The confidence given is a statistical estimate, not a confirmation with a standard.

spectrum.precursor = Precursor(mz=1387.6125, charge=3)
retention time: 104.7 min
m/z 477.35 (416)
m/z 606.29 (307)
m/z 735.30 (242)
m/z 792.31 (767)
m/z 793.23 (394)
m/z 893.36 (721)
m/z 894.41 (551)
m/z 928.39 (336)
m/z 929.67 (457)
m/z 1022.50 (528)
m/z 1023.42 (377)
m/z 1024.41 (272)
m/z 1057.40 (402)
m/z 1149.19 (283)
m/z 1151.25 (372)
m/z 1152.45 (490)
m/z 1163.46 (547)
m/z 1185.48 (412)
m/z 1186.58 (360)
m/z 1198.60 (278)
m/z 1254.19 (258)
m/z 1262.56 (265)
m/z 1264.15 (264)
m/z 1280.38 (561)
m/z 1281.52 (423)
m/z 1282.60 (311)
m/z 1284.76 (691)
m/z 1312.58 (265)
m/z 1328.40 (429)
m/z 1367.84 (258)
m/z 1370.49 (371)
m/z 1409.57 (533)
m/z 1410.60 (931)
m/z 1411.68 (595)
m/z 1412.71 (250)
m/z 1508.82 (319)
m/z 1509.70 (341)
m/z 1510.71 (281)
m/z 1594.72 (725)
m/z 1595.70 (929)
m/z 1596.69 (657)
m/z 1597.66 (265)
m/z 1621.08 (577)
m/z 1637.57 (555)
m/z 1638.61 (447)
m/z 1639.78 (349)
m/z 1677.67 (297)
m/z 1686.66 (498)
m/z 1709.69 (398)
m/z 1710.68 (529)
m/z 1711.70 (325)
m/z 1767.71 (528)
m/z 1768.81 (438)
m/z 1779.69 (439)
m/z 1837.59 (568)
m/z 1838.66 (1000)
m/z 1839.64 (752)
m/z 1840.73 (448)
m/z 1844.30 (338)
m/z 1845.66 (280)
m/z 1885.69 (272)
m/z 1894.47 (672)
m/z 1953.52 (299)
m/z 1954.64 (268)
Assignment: (ac)-ADIDNK(tmt)EQS(ph)ELDQDLDDVEEVEEEETGEETK(tmt)
Est. probability: 99%
PTMs: acetylation on the N-terminus, a TMT 6/10/11-plex tag on K6, phosphorylation on S9 and a TMT 6/10/11-plex tag on K31 | Theoretical neutral mass: 4159.8259 Da | Explained intensity: 41% | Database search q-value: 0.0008 | Order taken from the database: A1-K6, S9-L11, D14-E19, T30-K31
Assigned peaks:
y2: 477.35
y3: 606.29
y4: 735.30
y5: 792.31
y5 M+1: 793.23
y6: 893.36
b6: 928.39
y7: 1022.50
y7 M+1: 1023.42
b7: 1057.40
b18-H3PO4^2: 1149.19
y8: 1151.25
b8: 1185.48
b8 M+1: 1186.58
b19^2 or y9-H2O: 1262.56
y9: 1280.38
y9 M+1: 1281.52
b21-H2O^2 or b21-NH3^2: 1367.84
y10: 1409.57
y11: 1508.82
y11 M+1: 1509.70
b11: 1594.72
y12: 1637.57
y12 M+1: 1638.61
b12: 1709.69
b13: 1837.59
b30-H3PO4^2: 1844.30

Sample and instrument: The origin of the sample is Homo sapiens. Sample conditions: strain: HEK293T; material: cells; extract: phosphopeptide enrichment (Fe-NTA); fraction: 1. Protease: trypsin. MS/MS on Orbitrap Fusion Lumos, fragmentation by CID. Fragment tolerance: 0.5 m/z.